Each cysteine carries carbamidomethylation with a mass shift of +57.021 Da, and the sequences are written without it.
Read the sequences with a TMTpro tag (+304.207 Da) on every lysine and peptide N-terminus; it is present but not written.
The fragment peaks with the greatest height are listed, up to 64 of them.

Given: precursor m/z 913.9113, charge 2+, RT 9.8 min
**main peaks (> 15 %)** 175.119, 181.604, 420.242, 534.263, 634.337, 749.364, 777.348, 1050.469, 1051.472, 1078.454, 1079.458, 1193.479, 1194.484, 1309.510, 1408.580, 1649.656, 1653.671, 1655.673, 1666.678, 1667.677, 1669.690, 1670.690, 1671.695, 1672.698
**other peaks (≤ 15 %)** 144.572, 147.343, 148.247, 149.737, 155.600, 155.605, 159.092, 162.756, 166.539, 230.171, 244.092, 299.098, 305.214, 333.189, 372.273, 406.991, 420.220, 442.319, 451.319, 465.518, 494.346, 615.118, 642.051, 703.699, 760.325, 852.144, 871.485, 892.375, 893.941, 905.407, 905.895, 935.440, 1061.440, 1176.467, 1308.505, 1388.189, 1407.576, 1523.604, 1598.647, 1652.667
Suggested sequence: DVDDWDNENSSAR (0.99)
Formula: C68[13C]7H112N20[15N]2O31 | Calculated monoisotopic mass: 1825.8039 Da | Error: +2.2 ppm | Cleavages seen: 10 of 12 | From protein: Spectrin beta chain, non-erythrocytic 1 (Sptbn1, Q62261) | Residues: 26-38 | Organism: Mus musculus | Residues the ladder does not order: N7-E8, S11-A12
Interpreted peaks: y7 at 777.348, y9 at 1078.454, b1 at 420.242, b4 at 749.364, y10 at 1193.479, y5 at 534.263, b3 at 634.337, y1 at 175.119, b6 isotope at 1051.472, b6 at 1050.469, y4 at 420.220, y8 at 892.375, y7-NH3 at 760.325, whole tag at 305.214, b5 at 935.440, y11 at 1308.505, immonium W at 159.092, y3 at 333.189

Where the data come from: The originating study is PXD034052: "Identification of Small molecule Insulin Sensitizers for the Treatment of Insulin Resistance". Sample: Mus musculus. Recorded for this sample: multiplex: pooled TMTpro-16plex channels of mixed experimental conditions. The digestion used trypsin. Acquisition: HCD on Orbitrap Eclipse.